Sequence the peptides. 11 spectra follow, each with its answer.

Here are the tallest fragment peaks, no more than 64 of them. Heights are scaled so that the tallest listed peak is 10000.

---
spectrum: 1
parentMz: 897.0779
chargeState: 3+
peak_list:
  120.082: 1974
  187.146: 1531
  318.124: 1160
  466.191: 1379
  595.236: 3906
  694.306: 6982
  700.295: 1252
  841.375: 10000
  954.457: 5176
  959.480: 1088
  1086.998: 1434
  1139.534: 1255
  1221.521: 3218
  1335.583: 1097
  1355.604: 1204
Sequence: GC(cam)TMLHPGYGFLSENALFVEMC(cam)R
Match probability: 0.90
Alternative assignments: none in contention
Modifications: carbamidomethylation on C2 and carbamidomethylation on C22
Observed mass: 2688.212 Da
Ion assignments: {"466.191": "y3", "595.236": "y4", "694.306": "y5", "841.375": "y6", "954.457": "y7", "1139.534": "y9", "1355.604": "y11", "700.295": "b6", "1221.521": "b11", "318.124": "y2-17", "120.082": "imm. F"}

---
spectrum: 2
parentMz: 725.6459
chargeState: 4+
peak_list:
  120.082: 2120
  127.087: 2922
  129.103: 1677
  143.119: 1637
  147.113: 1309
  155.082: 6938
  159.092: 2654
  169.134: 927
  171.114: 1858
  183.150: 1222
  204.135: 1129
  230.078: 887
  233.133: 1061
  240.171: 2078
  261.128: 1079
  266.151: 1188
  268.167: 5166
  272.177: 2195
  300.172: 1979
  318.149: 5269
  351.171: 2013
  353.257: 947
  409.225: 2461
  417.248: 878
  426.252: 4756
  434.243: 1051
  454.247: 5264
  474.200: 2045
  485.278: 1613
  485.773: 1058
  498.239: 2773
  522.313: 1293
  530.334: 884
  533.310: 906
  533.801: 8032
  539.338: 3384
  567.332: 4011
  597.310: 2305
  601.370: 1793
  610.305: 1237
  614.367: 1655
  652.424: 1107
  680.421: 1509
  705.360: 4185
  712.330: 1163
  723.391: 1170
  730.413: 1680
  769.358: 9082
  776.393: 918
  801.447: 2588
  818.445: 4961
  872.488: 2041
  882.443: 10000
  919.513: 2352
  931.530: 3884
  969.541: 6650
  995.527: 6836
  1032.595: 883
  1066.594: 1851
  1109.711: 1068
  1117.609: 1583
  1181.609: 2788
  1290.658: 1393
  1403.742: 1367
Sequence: GIM(ox)LGADQPVILHMLDIPPAAEALNGVK
Match probability: 0.85
Alternative assignments: none in contention
Modifications: oxidation on M3
Observed mass: 2898.554 Da
Ion assignments: {"147.113": "y1", "417.248": "y4", "530.334": "y5", "601.370": "y6", "730.413": "y7", "801.447": "y8", "872.488": "y9", "969.541": "y10", "485.278": "y10^2+", "1066.594": "y11", "533.801": "y11^2+", "171.114": "b2", "318.149": "b3", "129.103": "y1-18", "143.119": "a2", "266.151": "internal PPA"}

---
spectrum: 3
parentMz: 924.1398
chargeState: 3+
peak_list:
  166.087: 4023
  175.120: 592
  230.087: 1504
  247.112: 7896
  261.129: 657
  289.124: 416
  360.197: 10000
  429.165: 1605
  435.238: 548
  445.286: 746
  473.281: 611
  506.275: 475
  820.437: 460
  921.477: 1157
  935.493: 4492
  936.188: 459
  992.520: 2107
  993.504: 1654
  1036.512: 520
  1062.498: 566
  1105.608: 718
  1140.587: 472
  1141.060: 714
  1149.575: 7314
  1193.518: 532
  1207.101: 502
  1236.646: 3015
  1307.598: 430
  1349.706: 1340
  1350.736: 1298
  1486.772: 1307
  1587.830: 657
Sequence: VM(ox)LLPESDPNATHIMIATGTGVAPYR
Match probability: 0.99
Alternative assignments: none in contention
Modifications: oxidation on M2
Observed mass: 2769.398 Da
Ion assignments: {"175.120": "y1", "435.238": "y3", "506.275": "y4", "820.437": "y8", "921.477": "y9", "992.520": "y10", "1105.608": "y11", "1236.646": "y12", "1486.772": "y14", "1587.830": "y15", "935.493": "y18^2+", "1036.512": "y20^2+", "1149.575": "y22^2+", "247.112": "b2", "360.197": "b3", "473.281": "b4", "1141.060": "y22-17^2+", "445.286": "a4", "261.129": "internal M(ox)L", "429.165": "internal PESD"}

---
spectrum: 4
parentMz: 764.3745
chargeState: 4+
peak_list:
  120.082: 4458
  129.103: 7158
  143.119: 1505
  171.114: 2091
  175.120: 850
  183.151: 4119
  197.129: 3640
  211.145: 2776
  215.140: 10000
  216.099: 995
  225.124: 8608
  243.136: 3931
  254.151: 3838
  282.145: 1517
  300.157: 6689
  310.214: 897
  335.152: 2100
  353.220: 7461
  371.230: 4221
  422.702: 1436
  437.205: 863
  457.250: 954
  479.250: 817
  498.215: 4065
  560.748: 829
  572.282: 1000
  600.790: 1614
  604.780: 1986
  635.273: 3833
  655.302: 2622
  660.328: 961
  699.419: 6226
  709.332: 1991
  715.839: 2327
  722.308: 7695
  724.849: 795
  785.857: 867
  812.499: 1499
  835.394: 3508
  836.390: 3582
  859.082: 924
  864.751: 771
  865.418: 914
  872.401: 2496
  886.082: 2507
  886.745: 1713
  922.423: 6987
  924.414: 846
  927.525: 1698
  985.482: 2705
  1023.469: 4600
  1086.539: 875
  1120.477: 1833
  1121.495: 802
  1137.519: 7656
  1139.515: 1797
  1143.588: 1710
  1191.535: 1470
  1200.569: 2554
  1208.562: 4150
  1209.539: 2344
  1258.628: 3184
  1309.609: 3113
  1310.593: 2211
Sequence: ELGVPIVM(ox)HDYLTGGFTANTSLSHYC(cam)R
Match probability: 0.90
Alternative assignments: none in contention
Modifications: oxidation on M8 and carbamidomethylation on C26
Organism: Arabidopsis thaliana
Observed mass: 3053.469 Da
Ion assignments: {"175.120": "y1", "335.152": "y2", "498.215": "y3", "635.273": "y4", "722.308": "y5", "835.394": "y6", "922.423": "y7", "1023.469": "y8", "1137.519": "y9", "1208.562": "y10", "604.780": "y10^2+", "1309.609": "y11", "655.302": "y11^2+", "437.205": "y11^3+", "785.857": "y14^2+", "836.390": "y15^2+", "886.082": "y23^3+", "243.136": "b2", "300.157": "b3", "1120.477": "y9-17", "560.748": "y9-17^2+", "1191.535": "y10-17", "225.124": "b2-18", "282.145": "b3-18", "215.140": "a2", "143.119": "internal LG-28", "171.114": "internal LG", "183.151": "internal PI-28", "197.129": "internal VP", "211.145": "internal PI", "216.099": "internal NT", "254.151": "internal GVP", "310.214": "internal VPI", "457.250": "internal PIVM(ox)", "120.082": "imm. F"}

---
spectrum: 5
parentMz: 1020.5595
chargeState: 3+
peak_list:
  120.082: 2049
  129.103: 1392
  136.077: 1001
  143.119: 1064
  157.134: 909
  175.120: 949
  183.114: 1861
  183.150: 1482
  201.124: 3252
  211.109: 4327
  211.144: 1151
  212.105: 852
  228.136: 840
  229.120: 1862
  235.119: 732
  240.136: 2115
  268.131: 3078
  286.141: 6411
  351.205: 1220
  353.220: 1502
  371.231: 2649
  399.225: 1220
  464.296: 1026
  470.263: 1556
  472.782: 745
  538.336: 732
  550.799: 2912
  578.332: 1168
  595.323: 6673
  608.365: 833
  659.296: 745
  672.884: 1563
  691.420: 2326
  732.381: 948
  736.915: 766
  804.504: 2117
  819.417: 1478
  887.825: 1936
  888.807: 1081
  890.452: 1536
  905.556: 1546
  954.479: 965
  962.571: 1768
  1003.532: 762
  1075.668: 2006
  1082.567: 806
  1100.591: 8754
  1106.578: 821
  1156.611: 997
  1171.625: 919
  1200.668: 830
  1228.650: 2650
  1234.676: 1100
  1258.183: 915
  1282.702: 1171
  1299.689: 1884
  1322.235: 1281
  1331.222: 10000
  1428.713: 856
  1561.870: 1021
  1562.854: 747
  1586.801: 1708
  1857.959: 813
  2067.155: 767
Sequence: EVGLPPGVLNILTGLGTEAGAPLASHPHVDK
Match probability: 0.99
Alternative assignments: none in contention
Modifications: none
Organism: Arabidopsis thaliana
Observed mass: 3058.657 Da
Ion assignments: {"595.323": "y5", "732.381": "y6", "819.417": "y7", "890.452": "y8", "1003.532": "y9", "1100.591": "y10", "550.799": "y10^2+", "1171.625": "y11", "1228.650": "y12", "1299.689": "y13", "1586.801": "y16", "1857.959": "y19", "1282.702": "y26^2+", "1331.222": "y27^2+", "229.120": "b2", "286.141": "b3", "399.225": "b4", "129.103": "y1-18", "1322.235": "y27-18^2+", "211.109": "b2-18", "268.131": "b3-18", "201.124": "a2", "371.231": "a4", "183.150": "internal LP-28", "211.144": "internal LP", "228.136": "internal LN", "235.119": "internal HP", "351.205": "internal PPGV", "353.220": "internal APLA", "578.332": "internal PPGVLN"}

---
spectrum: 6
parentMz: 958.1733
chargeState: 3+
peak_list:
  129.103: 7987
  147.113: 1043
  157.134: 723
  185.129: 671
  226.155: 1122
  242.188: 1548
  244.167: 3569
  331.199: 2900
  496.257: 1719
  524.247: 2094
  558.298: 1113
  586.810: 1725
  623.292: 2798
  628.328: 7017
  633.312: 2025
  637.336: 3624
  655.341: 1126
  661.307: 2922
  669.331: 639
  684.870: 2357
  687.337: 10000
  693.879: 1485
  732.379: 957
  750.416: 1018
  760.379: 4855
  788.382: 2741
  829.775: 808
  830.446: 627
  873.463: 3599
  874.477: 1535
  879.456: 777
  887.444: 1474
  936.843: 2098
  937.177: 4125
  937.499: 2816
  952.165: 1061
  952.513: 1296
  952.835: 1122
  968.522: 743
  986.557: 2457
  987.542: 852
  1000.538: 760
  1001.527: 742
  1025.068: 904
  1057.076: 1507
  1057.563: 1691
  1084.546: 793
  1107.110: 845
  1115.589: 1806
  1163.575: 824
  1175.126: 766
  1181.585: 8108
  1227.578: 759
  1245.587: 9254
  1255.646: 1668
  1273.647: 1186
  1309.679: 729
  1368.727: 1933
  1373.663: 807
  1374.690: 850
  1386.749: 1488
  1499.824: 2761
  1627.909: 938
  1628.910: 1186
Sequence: ALSDHHVLLEGTLLKPNM(ox)VTPGSDSPK
Match probability: 0.99
Alternative assignments: none in contention
Modifications: oxidation on M18
Observed mass: 2871.498 Da
Ion assignments: {"147.113": "y1", "244.167": "y2", "331.199": "y3", "687.337": "y7", "788.382": "y8", "887.444": "y9", "1245.587": "y12", "623.292": "y12^2+", "1373.663": "y13", "879.456": "y17^2+", "1000.538": "y19^2+", "1057.076": "y20^2+", "1175.126": "y22^2+", "185.129": "b2", "524.247": "b5", "661.307": "b6", "760.379": "b7", "873.463": "b8", "986.557": "b9", "1115.589": "b10", "558.298": "b10^2+", "586.810": "b11^2+", "1273.647": "b12", "637.336": "b12^2+", "1386.749": "b13", "693.879": "b13^2+", "1499.824": "b14", "750.416": "b14^2+", "1627.909": "b15", "129.103": "y1-18", "226.155": "y2-18", "669.331": "y7-18", "1181.585": "y12-64", "1227.578": "y12-18", "1309.679": "y13-64", "1025.068": "y20-64^2+", "968.522": "b9-18", "1255.646": "b12-18", "628.328": "b12-18^2+", "1368.727": "b13-18", "684.870": "b13-18^2+", "157.134": "a2", "496.257": "a5", "633.312": "a6", "732.379": "a7", "936.843": "p-64^3+", "952.165": "p-18^3+", "242.188": "internal LK", "937.177": "p-64^3+ isotope", "1628.910": "b15 isotope"}

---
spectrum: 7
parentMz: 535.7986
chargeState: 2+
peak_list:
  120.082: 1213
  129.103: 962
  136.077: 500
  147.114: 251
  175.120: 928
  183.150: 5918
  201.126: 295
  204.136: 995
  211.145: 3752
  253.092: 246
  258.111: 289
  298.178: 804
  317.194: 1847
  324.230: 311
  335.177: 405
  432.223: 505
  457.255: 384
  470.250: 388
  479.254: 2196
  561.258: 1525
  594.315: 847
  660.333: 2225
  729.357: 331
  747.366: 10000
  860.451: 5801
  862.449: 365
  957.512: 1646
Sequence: LPLSVEDAAR
Match probability: 0.99
Alternative assignments: none in contention
Modifications: none
Observed mass: 1069.583 Da
Ion assignments: {"175.120": "y1", "317.194": "y3", "432.223": "y4", "561.258": "y5", "660.333": "y6", "747.366": "y7", "860.451": "y8", "957.512": "y9", "479.254": "y9^2+", "211.145": "b2", "324.230": "b3", "729.357": "y7-18", "470.250": "y9-18^2+", "183.150": "a2", "201.126": "internal LS", "258.111": "internal DAA", "298.178": "internal PLS"}

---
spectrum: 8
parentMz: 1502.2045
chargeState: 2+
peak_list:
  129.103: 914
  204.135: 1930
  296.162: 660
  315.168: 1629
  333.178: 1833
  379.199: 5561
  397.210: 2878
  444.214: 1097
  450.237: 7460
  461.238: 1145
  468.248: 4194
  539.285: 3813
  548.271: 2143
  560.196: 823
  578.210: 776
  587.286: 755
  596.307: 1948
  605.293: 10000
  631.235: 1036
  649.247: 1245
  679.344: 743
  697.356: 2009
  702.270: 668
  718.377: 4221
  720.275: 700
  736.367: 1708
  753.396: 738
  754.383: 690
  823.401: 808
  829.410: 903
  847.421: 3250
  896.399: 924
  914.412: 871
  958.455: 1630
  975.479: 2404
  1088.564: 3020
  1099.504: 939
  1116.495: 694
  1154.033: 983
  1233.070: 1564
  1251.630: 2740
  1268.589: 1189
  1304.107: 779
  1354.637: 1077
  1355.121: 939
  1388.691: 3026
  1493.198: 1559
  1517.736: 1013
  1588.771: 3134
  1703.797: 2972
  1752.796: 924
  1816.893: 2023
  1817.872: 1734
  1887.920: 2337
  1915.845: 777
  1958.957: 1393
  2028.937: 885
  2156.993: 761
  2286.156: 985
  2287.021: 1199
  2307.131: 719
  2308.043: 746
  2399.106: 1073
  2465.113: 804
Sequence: (pyro)-QAITAAGTGC(cam)MAALDAEHYLQEIGSQEGK
Match probability: 0.99
Alternative assignments: none in contention
Modifications: cyclisation to pyroglutamate on the N-terminus and carbamidomethylation on C10
Observed mass: 3002.394 Da
Ion assignments: {"204.135": "y2", "333.178": "y3", "461.238": "y4", "548.271": "y5", "605.293": "y6", "718.377": "y7", "847.421": "y8", "975.479": "y9", "1088.564": "y10", "1251.630": "y11", "1388.691": "y12", "1517.736": "y13", "1588.771": "y14", "1703.797": "y15", "1816.893": "y16", "1887.920": "y17", "1958.957": "y18", "1154.033": "y21^2+", "2465.113": "y23", "1233.070": "y23^2+", "1268.589": "y24^2+", "1304.107": "y25^2+", "1354.637": "y26^2+", "296.162": "b3", "397.210": "b4", "468.248": "b5", "539.285": "b6", "596.307": "b7", "697.356": "b8", "754.383": "b9", "914.412": "b10", "1116.495": "b12", "1752.796": "b18", "1915.845": "b19", "2028.937": "b20", "2156.993": "b21", "2399.106": "b23", "129.103": "y1-18", "315.168": "y3-18", "444.214": "y4-17", "587.286": "y6-18", "829.410": "y8-18", "958.455": "y9-17", "379.199": "b4-18", "450.237": "b5-18", "679.344": "b8-18", "736.367": "b9-18", "896.399": "b10-18", "1493.198": "p-18^2+"}

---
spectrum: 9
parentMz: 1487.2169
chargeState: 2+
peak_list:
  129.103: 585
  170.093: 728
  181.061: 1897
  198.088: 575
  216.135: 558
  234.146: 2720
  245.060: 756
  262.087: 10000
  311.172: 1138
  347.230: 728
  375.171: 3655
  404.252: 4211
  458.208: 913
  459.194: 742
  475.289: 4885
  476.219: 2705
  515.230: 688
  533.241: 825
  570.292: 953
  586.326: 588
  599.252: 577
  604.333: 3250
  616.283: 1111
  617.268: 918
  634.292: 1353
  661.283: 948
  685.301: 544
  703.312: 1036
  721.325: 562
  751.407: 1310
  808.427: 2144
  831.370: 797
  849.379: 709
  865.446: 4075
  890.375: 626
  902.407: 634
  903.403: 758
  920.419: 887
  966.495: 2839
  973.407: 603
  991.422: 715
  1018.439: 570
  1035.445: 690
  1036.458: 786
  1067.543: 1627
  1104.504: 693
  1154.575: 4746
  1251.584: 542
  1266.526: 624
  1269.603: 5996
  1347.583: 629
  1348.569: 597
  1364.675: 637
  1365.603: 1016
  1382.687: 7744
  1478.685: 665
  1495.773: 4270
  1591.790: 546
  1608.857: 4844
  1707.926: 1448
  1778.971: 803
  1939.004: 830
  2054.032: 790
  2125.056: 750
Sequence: NM(ox)ITGTSQADC(cam)AVLIIDSTTGGFEAGISK
Match probability: 0.99
Alternative assignments: none in contention
Modifications: oxidation on M2 and carbamidomethylation on C11
Observed mass: 2972.419 Da
Ion assignments: {"234.146": "y2", "347.230": "y3", "404.252": "y4", "475.289": "y5", "604.333": "y6", "751.407": "y7", "808.427": "y8", "865.446": "y9", "966.495": "y10", "1067.543": "y11", "1154.575": "y12", "1269.603": "y13", "1382.687": "y14", "1495.773": "y15", "1608.857": "y16", "1707.926": "y17", "1778.971": "y18", "1939.004": "y19", "2054.032": "y20", "2125.056": "y21", "262.087": "b2", "375.171": "b3", "476.219": "b4", "533.241": "b5", "634.292": "b6", "721.325": "b7", "849.379": "b8", "920.419": "b9", "1035.445": "b10", "1266.526": "b12", "1478.685": "b14", "129.103": "y1-18", "216.135": "y2-18", "586.326": "y6-18", "1251.584": "y13-18", "1364.675": "y14-18", "198.088": "b2-64", "245.060": "b2-17", "311.172": "b3-64", "458.208": "b4-18", "459.194": "b4-17", "515.230": "b5-18", "570.292": "b6-64", "616.283": "b6-18", "617.268": "b6-17", "703.312": "b7-18", "831.370": "b8-18", "902.407": "b9-18", "903.403": "b9-17", "1347.583": "b13-18", "1348.569": "b13-17"}

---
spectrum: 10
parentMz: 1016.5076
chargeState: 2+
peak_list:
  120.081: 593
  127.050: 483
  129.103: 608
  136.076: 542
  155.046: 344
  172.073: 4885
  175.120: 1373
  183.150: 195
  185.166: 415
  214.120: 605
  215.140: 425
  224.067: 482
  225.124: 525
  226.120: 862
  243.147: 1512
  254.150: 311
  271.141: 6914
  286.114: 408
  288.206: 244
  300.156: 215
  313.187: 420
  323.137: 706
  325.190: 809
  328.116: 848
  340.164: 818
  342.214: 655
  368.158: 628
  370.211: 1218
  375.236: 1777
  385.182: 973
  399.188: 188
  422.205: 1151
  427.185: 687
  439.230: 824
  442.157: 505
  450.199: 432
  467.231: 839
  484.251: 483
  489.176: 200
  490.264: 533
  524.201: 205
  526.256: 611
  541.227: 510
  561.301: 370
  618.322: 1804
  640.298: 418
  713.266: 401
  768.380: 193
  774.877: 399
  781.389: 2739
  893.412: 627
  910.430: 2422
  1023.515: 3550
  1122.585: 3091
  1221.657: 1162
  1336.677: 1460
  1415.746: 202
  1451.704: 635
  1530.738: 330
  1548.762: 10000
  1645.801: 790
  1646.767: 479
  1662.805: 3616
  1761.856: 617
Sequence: GNVVNPDDVVLEYGADSLR
Match probability: 0.99
Alternative assignments: none in contention
Modifications: none
Observed mass: 2031.001 Da
Ion assignments: {"175.120": "y1", "288.206": "y2", "375.236": "y3", "490.264": "y4", "561.301": "y5", "618.322": "y6", "781.389": "y7", "1023.515": "y9", "1221.657": "y11", "1336.677": "y12", "1451.704": "y13", "1548.762": "y14", "774.877": "y14^2+", "1662.805": "y15", "1761.856": "y16", "172.073": "b2", "271.141": "b3", "370.211": "b4", "484.251": "b5", "910.430": "b9", "1122.585": "b11", "1530.738": "y14-18", "155.046": "b2-17", "467.231": "b5-17", "893.412": "b9-17", "243.147": "a3", "342.214": "a4", "214.120": "internal NV", "313.187": "internal NVV", "328.116": "internal PDD", "427.185": "internal PDDV", "442.157": "internal NPDD", "526.256": "internal PDDVV", "136.076": "imm. Y"}

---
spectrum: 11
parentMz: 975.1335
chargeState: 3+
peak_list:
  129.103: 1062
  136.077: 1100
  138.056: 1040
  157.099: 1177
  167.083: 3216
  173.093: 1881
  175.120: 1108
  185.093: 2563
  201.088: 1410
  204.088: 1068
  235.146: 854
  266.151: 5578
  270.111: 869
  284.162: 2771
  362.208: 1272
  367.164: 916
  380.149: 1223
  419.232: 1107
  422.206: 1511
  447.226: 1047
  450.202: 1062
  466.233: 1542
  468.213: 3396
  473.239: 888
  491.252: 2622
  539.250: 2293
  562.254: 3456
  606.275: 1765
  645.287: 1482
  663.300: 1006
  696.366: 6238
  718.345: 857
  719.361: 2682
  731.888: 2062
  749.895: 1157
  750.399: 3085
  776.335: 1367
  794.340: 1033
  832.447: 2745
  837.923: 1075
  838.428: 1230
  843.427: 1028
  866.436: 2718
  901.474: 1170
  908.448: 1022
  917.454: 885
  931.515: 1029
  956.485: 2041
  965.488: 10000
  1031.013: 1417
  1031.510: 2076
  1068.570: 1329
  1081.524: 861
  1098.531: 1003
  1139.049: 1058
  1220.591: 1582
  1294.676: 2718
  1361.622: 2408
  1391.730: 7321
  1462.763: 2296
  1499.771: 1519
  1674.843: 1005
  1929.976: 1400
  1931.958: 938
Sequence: AEPSVYDTMPTGPDAPPEHVILDENTK
Match probability: 0.99
Alternative assignments: none in contention
Modifications: none
Observed mass: 2922.379 Da
Ion assignments: {"362.208": "y3", "491.252": "y4", "606.275": "y5", "719.361": "y6", "832.447": "y7", "931.515": "y8", "1068.570": "y9", "1294.676": "y11", "1391.730": "y12", "696.366": "y12^2+", "1462.763": "y13", "731.888": "y13^2+", "1674.843": "y15", "837.923": "y15^2+", "866.436": "y16^2+", "1929.976": "y18", "965.488": "y18^2+", "1031.013": "y19^2+", "1081.524": "y20^2+", "1139.049": "y21^2+", "1220.591": "y22^2+", "201.088": "b2", "129.103": "y1-18", "473.239": "y4-18", "908.448": "y17-17^2+", "956.485": "y18-18^2+", "367.164": "b4-18", "466.233": "b5-18", "173.093": "a2", "157.099": "internal PS-28", "167.083": "internal PS-18", "185.093": "internal PS", "266.151": "internal APP", "270.111": "internal GPD", "284.162": "internal PSV", "380.149": "internal YDT", "447.226": "internal PSVY", "468.213": "internal PTGPD", "539.250": "internal PTGPDA", "562.254": "internal PSVYD", "663.300": "internal PSVYDT", "136.077": "imm. Y", "838.428": "y15^2+ isotope", "1031.510": "y19^2+ isotope"}

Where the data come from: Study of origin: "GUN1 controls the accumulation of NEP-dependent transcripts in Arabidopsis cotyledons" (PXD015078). Sample species: Arabidopsis thaliana. Soluble protein extracts from 6-day-old seedlings grown on plates with or without the plastid translation inhibitor lincomycin were analysed by DDA proteomics to find chloroplast transit peptide fragments. Wild type and gun1 mutants were compared; the runs here are wild type (Col-0) only. Soluble proteins from ground 6 DAS seedlings in HEPES buffer, short SDS-PAGE, in-gel trypsin digestion; nanoLC on a 40 cm C18 column, 60 min gradient, Q Exactive HF DDA (top 30). The digesting enzyme was trypsin.